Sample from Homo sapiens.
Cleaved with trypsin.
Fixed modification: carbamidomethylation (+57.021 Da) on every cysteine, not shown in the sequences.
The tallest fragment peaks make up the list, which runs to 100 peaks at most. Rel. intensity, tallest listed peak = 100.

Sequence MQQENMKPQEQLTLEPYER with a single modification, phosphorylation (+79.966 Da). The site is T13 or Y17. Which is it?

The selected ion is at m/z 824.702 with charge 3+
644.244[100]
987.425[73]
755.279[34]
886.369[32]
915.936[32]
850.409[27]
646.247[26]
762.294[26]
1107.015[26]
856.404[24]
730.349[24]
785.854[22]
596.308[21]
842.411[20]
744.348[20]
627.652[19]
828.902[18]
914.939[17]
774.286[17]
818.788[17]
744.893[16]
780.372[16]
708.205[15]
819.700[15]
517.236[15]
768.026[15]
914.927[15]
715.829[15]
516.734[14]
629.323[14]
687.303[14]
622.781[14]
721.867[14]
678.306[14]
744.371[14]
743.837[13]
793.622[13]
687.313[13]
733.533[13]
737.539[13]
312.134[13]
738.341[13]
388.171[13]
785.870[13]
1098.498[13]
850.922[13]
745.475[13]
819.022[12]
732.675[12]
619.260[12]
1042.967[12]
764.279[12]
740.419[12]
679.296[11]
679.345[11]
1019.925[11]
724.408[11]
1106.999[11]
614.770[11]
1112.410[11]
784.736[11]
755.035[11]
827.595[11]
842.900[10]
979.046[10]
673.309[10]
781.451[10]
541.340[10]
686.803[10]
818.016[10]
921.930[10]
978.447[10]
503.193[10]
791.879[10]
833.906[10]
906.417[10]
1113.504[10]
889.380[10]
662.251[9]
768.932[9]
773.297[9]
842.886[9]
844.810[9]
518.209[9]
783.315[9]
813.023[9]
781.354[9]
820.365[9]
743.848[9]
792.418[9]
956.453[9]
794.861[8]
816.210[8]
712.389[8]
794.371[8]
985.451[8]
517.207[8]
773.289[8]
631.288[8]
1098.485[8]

The modification is located at Y17, i.e. MQQENMKPQEQLTLEPY(+79.97)ER. Compatible with y4 at 644.244, b14++ at 850.409 and y6 at 886.369: Y17. Not compatible: T13.

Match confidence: near certain, 99%
Ions assigned:
644.244	y4
987.425	b8
755.279	y5-H2O
886.369	y6
850.409	b14++
762.294	b6
914.927	b15++
687.303	b11++ isotope
622.781	b10++
388.171	b3
819.022	prec-NH3+++
1042.967	y16++
679.296	y10++
1106.999	y17++
686.803	b11++
978.447	y15++
503.193	int. QENM
906.417	b15-NH3++
517.207	b4
773.289	y5
1098.485	b9-NH3